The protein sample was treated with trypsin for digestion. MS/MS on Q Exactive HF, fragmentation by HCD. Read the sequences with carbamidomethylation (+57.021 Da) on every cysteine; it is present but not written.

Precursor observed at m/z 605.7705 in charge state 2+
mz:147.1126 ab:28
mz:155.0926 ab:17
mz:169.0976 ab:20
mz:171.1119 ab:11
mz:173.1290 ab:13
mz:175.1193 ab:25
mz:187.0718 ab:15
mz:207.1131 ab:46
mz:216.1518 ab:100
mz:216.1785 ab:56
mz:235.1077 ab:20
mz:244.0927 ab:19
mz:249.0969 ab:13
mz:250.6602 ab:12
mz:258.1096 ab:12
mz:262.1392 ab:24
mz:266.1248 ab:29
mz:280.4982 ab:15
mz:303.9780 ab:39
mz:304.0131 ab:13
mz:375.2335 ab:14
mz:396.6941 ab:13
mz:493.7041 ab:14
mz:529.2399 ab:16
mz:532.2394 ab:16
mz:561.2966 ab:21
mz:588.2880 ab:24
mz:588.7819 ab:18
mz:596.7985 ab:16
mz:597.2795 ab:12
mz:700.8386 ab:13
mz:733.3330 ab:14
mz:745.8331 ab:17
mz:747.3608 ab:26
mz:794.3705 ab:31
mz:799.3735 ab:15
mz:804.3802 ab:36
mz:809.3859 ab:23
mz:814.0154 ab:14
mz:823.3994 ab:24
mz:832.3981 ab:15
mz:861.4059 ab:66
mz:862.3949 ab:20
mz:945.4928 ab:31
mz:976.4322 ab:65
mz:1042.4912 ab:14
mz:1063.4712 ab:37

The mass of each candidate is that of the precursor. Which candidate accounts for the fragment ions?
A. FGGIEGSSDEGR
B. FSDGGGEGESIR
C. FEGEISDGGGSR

Which one? B, FSDGGGEGESIR.

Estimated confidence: very high, 99%
Identified fragments: 175.1193 is y1, 207.1131 is a2, 235.1077 is b2, 244.0927 is internal-GGE, 375.2335 is y3, 532.2394 is y11^2, 561.2966 is y5, 747.3608 is y7, 804.3802 is y8, 861.4059 is y9, 976.4322 is y10, 1063.4712 is y11